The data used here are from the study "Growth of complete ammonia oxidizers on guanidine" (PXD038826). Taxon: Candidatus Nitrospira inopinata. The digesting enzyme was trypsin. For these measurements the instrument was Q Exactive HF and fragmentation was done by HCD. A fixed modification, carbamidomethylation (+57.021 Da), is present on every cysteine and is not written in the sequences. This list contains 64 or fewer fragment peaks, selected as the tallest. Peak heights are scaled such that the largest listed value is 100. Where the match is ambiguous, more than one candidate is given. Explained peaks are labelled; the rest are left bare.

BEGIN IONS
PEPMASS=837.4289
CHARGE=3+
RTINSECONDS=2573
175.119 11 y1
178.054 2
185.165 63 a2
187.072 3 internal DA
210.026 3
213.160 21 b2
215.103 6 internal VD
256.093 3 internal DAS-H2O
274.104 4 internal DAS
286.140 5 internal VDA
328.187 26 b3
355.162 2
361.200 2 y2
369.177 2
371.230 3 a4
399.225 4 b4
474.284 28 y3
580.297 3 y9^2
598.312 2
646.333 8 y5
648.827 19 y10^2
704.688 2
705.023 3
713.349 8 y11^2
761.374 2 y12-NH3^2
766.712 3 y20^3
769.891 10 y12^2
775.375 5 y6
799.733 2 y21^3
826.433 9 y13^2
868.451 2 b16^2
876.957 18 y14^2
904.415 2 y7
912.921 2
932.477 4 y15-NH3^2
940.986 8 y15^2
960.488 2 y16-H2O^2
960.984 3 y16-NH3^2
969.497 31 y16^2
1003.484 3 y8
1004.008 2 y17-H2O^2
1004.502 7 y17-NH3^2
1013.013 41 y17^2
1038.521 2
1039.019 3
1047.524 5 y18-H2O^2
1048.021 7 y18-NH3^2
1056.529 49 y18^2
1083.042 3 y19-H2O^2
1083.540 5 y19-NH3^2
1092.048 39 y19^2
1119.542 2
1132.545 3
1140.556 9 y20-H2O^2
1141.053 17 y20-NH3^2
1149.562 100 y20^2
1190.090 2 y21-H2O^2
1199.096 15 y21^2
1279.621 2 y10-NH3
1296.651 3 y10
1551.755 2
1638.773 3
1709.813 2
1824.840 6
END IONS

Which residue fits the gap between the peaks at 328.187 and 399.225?
That is a gap of 71.038, so it matches alanine (A) (residue mass 71.037).

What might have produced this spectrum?
IVDASSGQTLLEHRVEEGDIWR
ID confidence: 0.99
Other candidates: nothing close